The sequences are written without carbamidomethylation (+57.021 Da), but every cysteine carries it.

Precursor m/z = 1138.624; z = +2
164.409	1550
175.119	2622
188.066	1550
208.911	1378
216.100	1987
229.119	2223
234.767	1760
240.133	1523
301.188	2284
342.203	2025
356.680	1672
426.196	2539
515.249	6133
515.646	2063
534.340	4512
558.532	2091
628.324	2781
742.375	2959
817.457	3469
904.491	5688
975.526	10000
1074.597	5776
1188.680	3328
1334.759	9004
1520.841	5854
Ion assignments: 175.119 -> y1 | 216.100 -> int(QS) | 240.133 -> b3-H2O | 426.196 -> b5-H2O | 515.249 -> b6 | 534.340 -> y4 | 628.324 -> b7 | 817.457 -> y7 | 904.491 -> y8 | 975.526 -> y9 | 1074.597 -> y10 | 1334.759 -> y12 | 1520.841 -> y14
Candidates:
1. LSGADALQSVFLVASPADVFLR, 0.90
Molecular formula: C104H166N26O31
Calculated mass: 2275.2212 Da
Bond coverage: 10 of 21
Order not shown by the fragments: L1-A6, S9-V10, F11-L12, P16-D18, V19-L21

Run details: The sample was digested using trypsin. Fragmented using HCD.